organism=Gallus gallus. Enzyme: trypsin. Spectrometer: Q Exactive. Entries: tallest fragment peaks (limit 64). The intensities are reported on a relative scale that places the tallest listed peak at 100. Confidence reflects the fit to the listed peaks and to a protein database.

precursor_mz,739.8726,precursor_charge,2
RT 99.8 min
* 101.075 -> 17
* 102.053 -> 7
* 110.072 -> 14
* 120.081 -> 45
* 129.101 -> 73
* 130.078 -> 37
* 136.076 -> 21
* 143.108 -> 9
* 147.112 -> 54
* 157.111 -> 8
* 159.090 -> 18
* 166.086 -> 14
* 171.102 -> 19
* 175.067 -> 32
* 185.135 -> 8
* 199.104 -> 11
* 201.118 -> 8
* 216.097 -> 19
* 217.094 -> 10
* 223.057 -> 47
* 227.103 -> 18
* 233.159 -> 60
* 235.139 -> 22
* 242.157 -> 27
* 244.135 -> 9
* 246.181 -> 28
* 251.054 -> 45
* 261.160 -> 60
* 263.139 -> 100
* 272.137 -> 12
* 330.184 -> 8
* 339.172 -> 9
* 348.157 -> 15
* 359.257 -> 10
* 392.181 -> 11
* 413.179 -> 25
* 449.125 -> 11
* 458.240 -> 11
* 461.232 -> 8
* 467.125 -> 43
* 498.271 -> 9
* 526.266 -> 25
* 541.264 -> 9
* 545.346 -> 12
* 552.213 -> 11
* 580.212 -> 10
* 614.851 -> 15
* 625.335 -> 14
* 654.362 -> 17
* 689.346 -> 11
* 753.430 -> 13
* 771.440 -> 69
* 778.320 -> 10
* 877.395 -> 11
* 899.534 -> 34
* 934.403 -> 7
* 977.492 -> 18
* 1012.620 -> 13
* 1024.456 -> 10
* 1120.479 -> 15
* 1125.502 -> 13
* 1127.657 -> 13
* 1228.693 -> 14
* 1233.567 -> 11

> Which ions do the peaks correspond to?
129.101 y1-H2O, 147.112 y1, 159.090 W immonium, 223.057 a2, 246.181 y2, 251.054 b2, 413.179 internal PEW, 467.125 b4, 526.266 internal PEWL, 545.346 y4, 552.213 a5, 580.212 b5, 614.851 y10(2+), 625.335 internal PEWLV, 689.346 y11(2+), 753.430 y6-H2O, 771.440 y6, 899.534 y7, 934.403 b8, 1012.620 y8, 1120.479 b9, 1127.657 y9, 1228.693 y10, 1233.567 b10

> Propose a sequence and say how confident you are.
TC[+45.9877]TDIKPEWLVK
Chance of being right: 99%

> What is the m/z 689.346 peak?
The peak at m/z 689.346 is y11(2+): the last 11 residues (CTDIKPEWLVK), charge 2+.

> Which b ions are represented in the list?
b2, b4, b5, b8, b9 and b10.

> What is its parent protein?
ATP-dependent RNA helicase DHX15 (RCJMB04_24b10, Q5F3A9), residues 716 to 727 (not unique: other genes encoding it, 1).